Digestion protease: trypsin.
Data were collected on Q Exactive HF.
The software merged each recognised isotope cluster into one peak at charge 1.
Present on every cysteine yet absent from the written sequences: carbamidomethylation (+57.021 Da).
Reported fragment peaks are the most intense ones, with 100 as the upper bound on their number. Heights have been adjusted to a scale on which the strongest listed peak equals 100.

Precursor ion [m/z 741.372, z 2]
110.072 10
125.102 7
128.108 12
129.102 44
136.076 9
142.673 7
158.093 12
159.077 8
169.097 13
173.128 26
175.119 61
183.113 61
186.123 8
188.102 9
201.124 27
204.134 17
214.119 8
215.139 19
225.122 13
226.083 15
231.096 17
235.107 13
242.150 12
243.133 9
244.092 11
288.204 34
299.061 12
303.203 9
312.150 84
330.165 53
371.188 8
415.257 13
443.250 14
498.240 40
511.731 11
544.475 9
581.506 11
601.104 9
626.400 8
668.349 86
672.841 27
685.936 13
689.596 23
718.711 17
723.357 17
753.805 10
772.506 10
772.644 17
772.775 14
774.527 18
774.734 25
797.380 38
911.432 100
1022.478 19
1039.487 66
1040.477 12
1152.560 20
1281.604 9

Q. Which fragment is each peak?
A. 175.119 [y1 +R] | 498.240 [y4 +GEH] | 668.349 [y6 +GL] | 797.380 [y7 +E] | 911.432 [y8 +N] | 1039.487 [y9 +Q] | 1152.560 [y10 +I] | 1281.604 [y11 +E] | 201.124 [b2 +VT] | 330.165 [b3 +E] | 443.250 [b4 +I] | 158.093 [y1-NH3] | 1022.478 [y9-NH3] | 511.731 [y9-NH3^2+] | 183.113 [b2-H2O] | 312.150 [b3-H2O] | 173.128 [a2] | 415.257 [a4] | 215.139 [internal-EI-CO] | 225.122 [internal-EI-H2O] | 226.083 [internal-NE-H2O] | 231.096 [internal-TE] | 242.150 [internal-IQ] | 243.133 [internal-EI] | 244.092 [internal-NE] | 110.072 [imm H]

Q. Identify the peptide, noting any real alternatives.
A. VTEIQNEGLGEHR
Probability: 0.99

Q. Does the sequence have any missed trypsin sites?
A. None were missed.